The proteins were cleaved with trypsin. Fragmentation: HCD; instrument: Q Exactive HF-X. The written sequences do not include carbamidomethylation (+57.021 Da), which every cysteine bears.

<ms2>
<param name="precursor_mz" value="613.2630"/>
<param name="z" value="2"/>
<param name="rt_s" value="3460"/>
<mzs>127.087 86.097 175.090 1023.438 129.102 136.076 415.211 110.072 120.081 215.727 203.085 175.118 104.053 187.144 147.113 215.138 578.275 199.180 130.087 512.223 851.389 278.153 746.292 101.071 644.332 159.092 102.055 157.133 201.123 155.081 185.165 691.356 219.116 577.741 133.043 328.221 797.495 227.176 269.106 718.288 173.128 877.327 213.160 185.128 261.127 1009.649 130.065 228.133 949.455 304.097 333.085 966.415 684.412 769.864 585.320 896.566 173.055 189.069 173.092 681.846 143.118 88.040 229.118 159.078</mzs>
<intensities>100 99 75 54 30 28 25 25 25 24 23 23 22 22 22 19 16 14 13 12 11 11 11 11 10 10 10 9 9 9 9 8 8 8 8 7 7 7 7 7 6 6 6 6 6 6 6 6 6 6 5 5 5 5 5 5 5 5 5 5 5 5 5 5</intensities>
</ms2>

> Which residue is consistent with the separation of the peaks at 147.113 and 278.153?
Gap: 131.040 | Match: methionine (M) | Residue mass: 131.040

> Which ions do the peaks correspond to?
147.11: y1 | 278.15: y2 | 415.21: y3 | 578.28: y4 | 691.36: y5 | 851.39: y6 | 966.42: y7 | 1023.44: y8 | 512.22: y8^2 | 577.74: y9^2 | 203.09: b2 | 129.10: y1-H2O | 130.09: y1-NH3 | 261.13: y2-NH3 | 175.09: a2 | 173.06: int GD | 189.07: int MG | 269.11: int HM | 304.10: int MGD | 333.09: int GDC | 86.10: L/I immonium | 88.04: D immonium | 104.05: M immonium | 110.07: H immonium | 133.04: C(cam) immonium | 136.08: Y immonium

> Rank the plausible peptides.
AMGDCLYHMK, 0.99

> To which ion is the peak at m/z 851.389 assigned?
That peak, m/z 851.389, is y6: the last 6 residues (CLYHMK), charge 1+.

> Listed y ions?
y1, y2, y3, y4, y5, y6, y7, y8 and y9.

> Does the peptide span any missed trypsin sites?
No.

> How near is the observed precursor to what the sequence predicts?
The mass error is +2.0 ppm, as the calculated m/z is 613.2618.